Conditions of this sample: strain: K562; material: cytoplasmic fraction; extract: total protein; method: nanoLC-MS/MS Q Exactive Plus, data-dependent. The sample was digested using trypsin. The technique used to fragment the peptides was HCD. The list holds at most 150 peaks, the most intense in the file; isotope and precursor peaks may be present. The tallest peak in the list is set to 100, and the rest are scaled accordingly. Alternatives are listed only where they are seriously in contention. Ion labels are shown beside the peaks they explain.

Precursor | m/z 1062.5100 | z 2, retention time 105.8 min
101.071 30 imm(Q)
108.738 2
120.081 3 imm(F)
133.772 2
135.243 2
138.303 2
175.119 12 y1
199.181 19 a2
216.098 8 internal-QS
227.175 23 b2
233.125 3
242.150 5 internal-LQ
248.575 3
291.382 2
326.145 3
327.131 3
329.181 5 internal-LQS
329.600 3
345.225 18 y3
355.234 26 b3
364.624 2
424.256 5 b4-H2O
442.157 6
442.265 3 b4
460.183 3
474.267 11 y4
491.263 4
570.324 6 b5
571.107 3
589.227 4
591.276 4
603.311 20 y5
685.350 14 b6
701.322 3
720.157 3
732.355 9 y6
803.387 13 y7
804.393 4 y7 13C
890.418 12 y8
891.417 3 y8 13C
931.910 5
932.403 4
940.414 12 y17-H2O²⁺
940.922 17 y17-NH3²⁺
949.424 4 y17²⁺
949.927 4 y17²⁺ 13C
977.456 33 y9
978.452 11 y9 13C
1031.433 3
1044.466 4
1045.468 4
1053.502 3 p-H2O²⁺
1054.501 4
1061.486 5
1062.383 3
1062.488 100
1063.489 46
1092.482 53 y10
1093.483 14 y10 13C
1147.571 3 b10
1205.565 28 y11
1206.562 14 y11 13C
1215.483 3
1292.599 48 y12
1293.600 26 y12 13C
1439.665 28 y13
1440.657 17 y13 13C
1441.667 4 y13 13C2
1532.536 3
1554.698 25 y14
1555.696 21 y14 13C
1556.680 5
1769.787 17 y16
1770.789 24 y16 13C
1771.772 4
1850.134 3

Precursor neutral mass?
Taking the proton mass 1.00728 off the m/z and then multiplying by 2 gives 2123.005 Da.

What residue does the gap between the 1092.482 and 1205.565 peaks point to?
Gap 113.083: leucine or isoleucine (L/I), residue mass 113.084.

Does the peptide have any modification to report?
Nope.

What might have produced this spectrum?
ILQSQDFSLDSSAEEEGLR
Est. probability: 0.99

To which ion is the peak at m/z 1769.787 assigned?
What appears at m/z 1769.787 is y16, namely the last 16 residues (SQDFSLDSSAEEEGLR), charge 1+.

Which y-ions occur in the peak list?
y1, y3, y4, y5, y6, y7, y8, y9, y10, y11, y12, y13, y14, y16 and y17.

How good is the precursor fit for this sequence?
m/z (calc) = 1062.5082; error = +1.7 ppm.